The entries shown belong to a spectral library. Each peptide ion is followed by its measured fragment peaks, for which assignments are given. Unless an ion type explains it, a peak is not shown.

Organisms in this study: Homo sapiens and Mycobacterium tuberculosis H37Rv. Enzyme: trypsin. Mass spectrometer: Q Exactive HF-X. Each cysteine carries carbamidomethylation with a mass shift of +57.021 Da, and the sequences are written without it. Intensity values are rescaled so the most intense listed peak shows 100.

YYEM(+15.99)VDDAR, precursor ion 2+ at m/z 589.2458
102.0550 | 10 imm E / 136.0760 | 100 imm Y / 175.1190 | 18 y1 / 246.1560 | 43 y2
299.1390 | 58 a2 / 327.1340 | 12 b2 / 361.1830 | 8 y3 / 476.2090 | 12 y4
575.2780 | 19 y5 / 658.3170 | 16 y6-CH4SO / 722.3140 | 19 y6 / 787.3590 | 36 y7-CH4SO
851.3560 | 27 y7 / 950.4230 | 10 y8-CH4SO / 1014.4220 | 7 y8
P(correct): 0.99

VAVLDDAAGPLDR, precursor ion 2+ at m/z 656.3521
143.1180 | 33 a2 / 171.1130 | 95 b2 / 175.1190 | 74 y1 / 270.1820 | 58 b3
557.3030 | 46 y5 / 628.3420 | 53 y6 / 699.3780 | 57 y7 / 929.4340 | 100 y9
1042.5150 | 98 y10 / 1141.5840 | 20 y11
P(correct): 0.99

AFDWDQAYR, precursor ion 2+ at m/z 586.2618
120.0810 | 89 imm F / 136.0760 | 2 imm Y / 158.0920 | 1 y1-NH3 / 159.0920 | 24 imm W
175.1190 | 15 y1 / 191.1180 | 100 a2 / 219.1130 | 28 b2 / 235.1080 | 4 internal-AY
244.0930 | 2 internal-DQ / 263.1030 | 15 internal-FD / 274.1180 | 12 internal-DW-CO / 302.1130 | 7 internal-DW
315.1300 | 3 internal-DQA / 321.1560 | 3 y2-NH3 / 334.1390 | 16 b3 / 338.1820 | 9 y2
392.1930 | 2 y3-NH3 / 409.2190 | 11 y3 / 411.1820 | 5 y6-NH3^2 / 417.1400 | 2 internal-DWD
419.6960 | 2 y6^2 / 519.2680 | 2 y4-H2O / 520.2520 | 7 y4-NH3 / 537.2780 | 39 y4
545.1990 | 1 internal-DWDQ / 577.2580 | 2 precursor-H2O^2 / 635.2780 | 2 y5-NH3 / 652.3050 | 48 y5
821.3580 | 2 y6-NH3 / 838.3840 | 57 y6 / 935.3990 | 4 y7-H2O / 953.4110 | 100 y7
1100.4800 | 3 y8
P(correct): 0.99

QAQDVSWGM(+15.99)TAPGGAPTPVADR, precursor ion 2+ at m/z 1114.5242
101.0710 | 8 a1 / 175.1190 | 19 y1 / 200.1030 | 8 b2 / 328.1620 | 9 b3
361.1820 | 16 y3 / 425.1750 | 9 b4-H2O / 426.1600 | 26 b4-NH3 / 524.2460 | 10 b5-H2O
525.2310 | 11 b5-NH3 / 557.3020 | 21 y5 / 755.4020 | 33 y7 / 1037.5370 | 100 y11
1106.0190 | 14 precursor-NH3^2 / 1108.5740 | 16 y12 / 1209.6140 | 15 y13 / 1349.6710 | 23 y15-CH4SO
1413.6780 | 16 y15 / 1686.7791 | 21 y17
P(correct): 0.99

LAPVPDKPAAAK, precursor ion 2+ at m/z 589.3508
129.1020 | 17 y1-H2O / 130.0860 | 6 y1-NH3 / 147.1130 | 9 y1 / 157.1330 | 14 a2
169.0970 | 3 internal-AP / 169.1340 | 63 internal-PV-CO / 185.1280 | 10 b2 / 197.1290 | 41 internal-PV
213.0870 | 5 internal-PD / 282.1810 | 12 b3 / 399.2290 | 56 y8^2 / 457.2780 | 17 y5
497.2910 | 13 y10^2 / 532.8090 | 9 y11^2 / 580.3080 | 5 internal-PDKPAA / 585.3720 | 15 y6
700.4060 | 5 y7 / 779.4390 | 5 y8-H2O / 797.4530 | 100 y8 / 896.5200 | 5 y9
993.5750 | 20 y10
P(correct): 0.99